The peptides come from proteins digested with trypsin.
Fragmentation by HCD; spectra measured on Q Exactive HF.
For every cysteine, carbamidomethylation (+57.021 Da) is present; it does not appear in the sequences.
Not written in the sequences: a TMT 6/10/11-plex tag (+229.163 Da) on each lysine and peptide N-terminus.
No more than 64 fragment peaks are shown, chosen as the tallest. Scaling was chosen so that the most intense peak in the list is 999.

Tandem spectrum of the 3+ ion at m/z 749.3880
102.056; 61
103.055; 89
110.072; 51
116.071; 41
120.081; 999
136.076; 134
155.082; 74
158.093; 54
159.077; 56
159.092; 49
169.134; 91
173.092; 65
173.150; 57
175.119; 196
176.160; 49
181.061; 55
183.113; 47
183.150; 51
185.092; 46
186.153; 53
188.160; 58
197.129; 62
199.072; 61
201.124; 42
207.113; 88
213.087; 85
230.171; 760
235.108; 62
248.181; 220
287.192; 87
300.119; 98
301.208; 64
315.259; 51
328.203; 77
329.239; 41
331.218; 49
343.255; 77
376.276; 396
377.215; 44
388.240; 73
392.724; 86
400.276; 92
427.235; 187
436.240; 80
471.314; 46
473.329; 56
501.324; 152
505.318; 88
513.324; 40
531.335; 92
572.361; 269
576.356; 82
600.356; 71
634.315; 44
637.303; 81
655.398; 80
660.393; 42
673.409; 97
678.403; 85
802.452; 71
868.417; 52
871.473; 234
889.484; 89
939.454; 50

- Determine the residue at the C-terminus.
  Arginine, written R.

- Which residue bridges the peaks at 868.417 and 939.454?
  Delta = 71.037; match: alanine (A) (residue mass 71.037).

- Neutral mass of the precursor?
  In daltons, 2245.142, from (m/z − 1.00728) × 3.

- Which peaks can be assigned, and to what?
  y1 +R at 175.12, y3 +TT at 377.22, y5 +QE at 634.32, y7 +SF at 868.42, y8 +A at 939.45, b1 +A at 301.21, b2 +S at 388.24, b3 +L at 501.32, b4 +A at 572.36, b5 +T at 673.41, b6 +E at 802.45, b7 +S at 889.48, y1-NH3 at 158.09, b5-H2O at 655.40, b7-H2O at 871.47, a3 at 473.33, imm. E at 102.06, imm. F at 120.08, cleaved tag at 230.17

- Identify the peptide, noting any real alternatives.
  * ASLATESFISAASFQETTR, probability 99%